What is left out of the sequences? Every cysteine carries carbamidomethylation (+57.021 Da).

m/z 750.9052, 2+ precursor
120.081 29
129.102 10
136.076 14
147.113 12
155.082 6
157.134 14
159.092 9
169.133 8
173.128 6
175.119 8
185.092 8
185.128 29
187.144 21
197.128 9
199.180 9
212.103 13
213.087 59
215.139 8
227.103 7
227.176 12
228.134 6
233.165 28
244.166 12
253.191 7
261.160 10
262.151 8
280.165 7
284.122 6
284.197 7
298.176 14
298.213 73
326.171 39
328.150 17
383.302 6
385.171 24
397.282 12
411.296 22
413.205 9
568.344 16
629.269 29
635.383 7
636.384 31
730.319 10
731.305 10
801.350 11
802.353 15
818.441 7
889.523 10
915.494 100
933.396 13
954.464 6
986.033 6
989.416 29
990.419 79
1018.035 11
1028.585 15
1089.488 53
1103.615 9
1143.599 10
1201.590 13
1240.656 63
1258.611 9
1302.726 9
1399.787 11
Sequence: FLPDLPSYPNPLK [0.99]
Error: -4.4 ppm | Precursor neutral mass: 1499.796 Da | Order not shown by the fragments: F1-L2, S7-Y8, P9-L12
Marked peaks:
915.494: y8
1240.656: y11
326.171: internal LPD
120.081: immonium F
233.165: a2
568.344: y5
1028.585: y9
298.176: internal LPS
136.076: immonium Y
147.113: y1
261.160: b2
129.102: y1-H2O
1143.599: y10
413.205: internal DLPS
280.165: internal LPS-H2O
818.441: y7

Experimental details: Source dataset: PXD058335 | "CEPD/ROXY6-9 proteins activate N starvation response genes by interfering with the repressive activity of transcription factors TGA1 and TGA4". The sample was prepared from Arabidopsis thaliana. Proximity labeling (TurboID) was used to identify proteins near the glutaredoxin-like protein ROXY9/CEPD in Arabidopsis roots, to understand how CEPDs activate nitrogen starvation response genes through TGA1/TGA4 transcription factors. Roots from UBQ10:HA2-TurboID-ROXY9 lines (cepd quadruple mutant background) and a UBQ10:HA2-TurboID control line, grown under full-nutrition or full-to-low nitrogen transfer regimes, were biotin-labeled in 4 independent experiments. Sample conditions: strain: Col-0; material: root; treatment: biotin 150 µM, 1 h; extract: streptavidin pull-down of biotinylated proteins. Cleaved with trypsin. What were the spectra measured on? Q Exactive HF. These are deconvoluted peaks, so an ion of higher charge, the precursor included, can appear at its 1+ m/z.